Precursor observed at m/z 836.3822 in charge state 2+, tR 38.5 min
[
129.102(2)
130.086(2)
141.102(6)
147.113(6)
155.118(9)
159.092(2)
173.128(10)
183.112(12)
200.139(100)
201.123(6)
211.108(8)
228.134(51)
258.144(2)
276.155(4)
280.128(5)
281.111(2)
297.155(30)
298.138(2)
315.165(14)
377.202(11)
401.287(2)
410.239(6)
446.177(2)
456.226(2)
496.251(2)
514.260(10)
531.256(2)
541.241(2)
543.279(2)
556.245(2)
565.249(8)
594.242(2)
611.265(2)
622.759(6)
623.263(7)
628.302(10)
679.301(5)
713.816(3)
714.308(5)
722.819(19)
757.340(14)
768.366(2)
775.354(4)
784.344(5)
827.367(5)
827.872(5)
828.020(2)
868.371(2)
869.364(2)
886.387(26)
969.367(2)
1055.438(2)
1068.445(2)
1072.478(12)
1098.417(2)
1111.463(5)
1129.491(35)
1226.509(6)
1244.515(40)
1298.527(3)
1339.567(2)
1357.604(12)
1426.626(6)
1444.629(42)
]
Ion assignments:
m/z 129.102: y1-H2O
m/z 130.086: y1-NH3
m/z 147.113: y1
m/z 159.092: W immonium
m/z 173.128: int(IS-CO)
m/z 183.112: int(IS-H2O)
m/z 200.139: a2
m/z 201.123: int(IS)
m/z 211.108: b2-NH3
m/z 228.134: b2
m/z 258.144: y2-H2O
m/z 276.155: y2
m/z 297.155: b3-H2O
m/z 298.138: b3-NH3
m/z 315.165: b3
m/z 377.202: y3
m/z 410.239: b4-H2O
m/z 496.251: y4-H2O
m/z 514.260: y4
m/z 543.279: b5
m/z 556.245: y9-H2O 2+
m/z 565.249: y9 2+
m/z 622.759: y10 2+
m/z 623.263: y10 2+ isotope
m/z 628.302: y5
m/z 679.301: y11 2+
m/z 713.816: y12-H2O 2+
m/z 714.308: y12-NH3 2+
m/z 722.819: y12 2+
m/z 757.340: y6
m/z 768.366: b7-H2O
m/z 827.367: prec-H2O 2+
m/z 827.872: prec-NH3 2+
m/z 868.371: y7-H2O
m/z 869.364: y7-NH3
m/z 886.387: y7
m/z 1055.438: y8-NH3
m/z 1072.478: y8
m/z 1111.463: y9-H2O
m/z 1129.491: y9
m/z 1226.509: y10-H2O
m/z 1244.515: y10
m/z 1357.604: y11
m/z 1426.626: y12-H2O
m/z 1444.629: y12
Candidate sequences: {"NISLDGWEENHTEK": "99%"}
Elemental formula: C71H106N20O27
Monoisotopic mass: 1670.7536 Da
Matched intensity: 91%
Protein match: Interferon epsilon (IFNE, Q86WN2)
Taxon: Homo sapiens
Order not shown by the fragments: N1-I2

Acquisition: The sample originates from Homo sapiens. Fragmentation used: HCD.